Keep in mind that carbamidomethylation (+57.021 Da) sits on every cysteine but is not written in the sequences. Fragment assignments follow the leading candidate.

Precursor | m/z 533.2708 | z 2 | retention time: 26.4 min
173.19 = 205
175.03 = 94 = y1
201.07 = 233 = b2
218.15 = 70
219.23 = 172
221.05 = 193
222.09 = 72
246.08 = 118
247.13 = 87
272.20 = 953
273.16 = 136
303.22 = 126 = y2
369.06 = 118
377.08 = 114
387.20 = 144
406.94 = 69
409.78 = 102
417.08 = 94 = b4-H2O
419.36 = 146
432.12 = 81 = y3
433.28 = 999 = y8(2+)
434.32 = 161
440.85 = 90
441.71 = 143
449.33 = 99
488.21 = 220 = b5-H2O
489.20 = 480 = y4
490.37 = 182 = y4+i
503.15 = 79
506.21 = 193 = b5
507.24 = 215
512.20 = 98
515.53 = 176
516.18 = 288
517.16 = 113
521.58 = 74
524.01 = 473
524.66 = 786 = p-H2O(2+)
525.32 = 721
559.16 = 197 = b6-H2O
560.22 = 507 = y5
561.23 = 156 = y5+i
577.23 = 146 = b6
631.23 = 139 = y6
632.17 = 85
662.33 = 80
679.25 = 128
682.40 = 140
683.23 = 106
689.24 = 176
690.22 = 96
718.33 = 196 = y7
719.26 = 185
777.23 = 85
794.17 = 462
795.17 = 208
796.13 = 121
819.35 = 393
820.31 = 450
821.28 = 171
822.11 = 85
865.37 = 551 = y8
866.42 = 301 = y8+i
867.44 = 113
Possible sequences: {"TVFSAAGEQR": "near certain, 99%"}
PTMs: none; Chemical formula: C45H72N14O16; Monoisotopic mass: 1064.5251 Da; Share of listed intensity explained: 40%; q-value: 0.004; Measured neutral mass: 1064.527 Da

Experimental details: The protein sample was treated with trypsin for digestion. Fragmentation mode: CID. Expect fragment mass errors of up to 0.5 m/z.